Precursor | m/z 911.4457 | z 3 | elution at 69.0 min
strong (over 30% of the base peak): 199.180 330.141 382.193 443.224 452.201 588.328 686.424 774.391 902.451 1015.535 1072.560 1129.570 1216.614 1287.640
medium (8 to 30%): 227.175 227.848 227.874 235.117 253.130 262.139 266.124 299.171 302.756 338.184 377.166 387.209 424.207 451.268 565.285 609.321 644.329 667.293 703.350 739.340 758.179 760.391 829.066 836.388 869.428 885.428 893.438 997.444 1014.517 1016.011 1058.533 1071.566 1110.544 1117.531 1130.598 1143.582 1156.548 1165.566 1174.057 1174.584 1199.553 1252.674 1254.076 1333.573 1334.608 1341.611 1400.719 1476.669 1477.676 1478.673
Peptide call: LLC(+57.02)NGDKWESEIASNLQADHLYR [99%]
Chemical formula: C118H182N34O39S
Calculated mass: 2731.3024 Da
Share of listed intensity explained: 46%
Bond coverage: 13 of 22
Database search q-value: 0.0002
Taxon: Drosophila melanogaster
Neutral mass: 2731.315 Da
Peak identities:
a2+	199.180
b2+	227.175
y2+	338.184
b3+	387.209
int. SNLQ	443.224
y3+	451.268
y9++	565.285
y4+	588.328
y11++	644.329
y5+	703.350
y6+	774.391
y7-NH3+	885.428
y7+	902.451
y8+	1015.535
y9+	1129.570
y10+	1216.614
y11+	1287.640
y12+	1400.719

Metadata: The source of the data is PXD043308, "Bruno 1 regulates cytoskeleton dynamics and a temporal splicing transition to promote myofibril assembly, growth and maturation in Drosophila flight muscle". The sample material stems from Drosophila melanogaster. Recorded for this sample: material: flight muscle. Cleavage enzyme: trypsin. How were the spectra acquired? On Q Exactive HF, using HCD.